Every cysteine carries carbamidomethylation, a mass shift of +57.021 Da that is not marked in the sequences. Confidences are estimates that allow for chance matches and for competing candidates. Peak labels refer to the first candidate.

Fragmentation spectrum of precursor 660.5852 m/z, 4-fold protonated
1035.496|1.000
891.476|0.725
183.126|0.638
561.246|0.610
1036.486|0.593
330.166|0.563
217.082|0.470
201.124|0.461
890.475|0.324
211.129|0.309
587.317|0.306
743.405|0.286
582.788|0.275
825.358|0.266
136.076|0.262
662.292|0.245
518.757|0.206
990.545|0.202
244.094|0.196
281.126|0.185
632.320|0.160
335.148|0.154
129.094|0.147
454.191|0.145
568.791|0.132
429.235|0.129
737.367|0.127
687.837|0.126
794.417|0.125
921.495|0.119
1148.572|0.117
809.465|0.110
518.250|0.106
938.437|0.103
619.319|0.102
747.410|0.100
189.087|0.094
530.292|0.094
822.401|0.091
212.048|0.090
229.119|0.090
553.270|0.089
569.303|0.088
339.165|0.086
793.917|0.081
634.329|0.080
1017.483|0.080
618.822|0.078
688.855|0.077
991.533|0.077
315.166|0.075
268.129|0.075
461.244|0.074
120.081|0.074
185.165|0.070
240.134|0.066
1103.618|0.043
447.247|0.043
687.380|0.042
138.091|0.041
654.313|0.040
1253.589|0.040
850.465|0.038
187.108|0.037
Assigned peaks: 335.148 -> y2 +CR, 561.246 -> y4 +PE, 281.126 -> y4++, 662.292 -> y5 +T, 825.358 -> y6 +Y, 938.437 -> y7 +L, 1035.496 -> y8 +P, 518.250 -> y8++, 1148.572 -> y9 +I, 229.119 -> b2 +EV, 822.401 -> b23+++, 1017.483 -> y8-H2O, 268.129 -> b3-H2O, 339.165 -> b4-H2O, 454.191 -> b5-H2O, 553.270 -> b6-H2O, 654.313 -> b7-H2O, 687.837 -> b14-H2O++, 737.367 -> b15-H2O++, 793.917 -> b16-H2O++, 794.417 -> b16-NH3++, 201.124 -> a2, 244.094 -> internal-GAD, 619.319 -> internal-PGDHVI, 136.076 -> Imm-Y
Interpretation: EVGADVTSVKPGDHVIPLYTPECR
Estimated confidence: 90%
Could also be: none close
Elemental formula: C115H183N31O38S; Matched intensity: 41%; Cleavages seen: 9 of 23; From protein: S-(hydroxymethyl)glutathione dehydrogenase (BruAb1_0127, Q57FP2); Organism: Brucella abortus; Observed mass: 2638.312 Da; Residues whose order the peaks leave open: E1-V2, G3-V15, P21-E22

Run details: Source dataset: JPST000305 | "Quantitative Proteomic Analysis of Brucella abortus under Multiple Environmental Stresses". Biological source: Brucella abortus. The sample: strain: 104-M; material: cells. Protease used: trypsin. MS instrument: Q Exactive.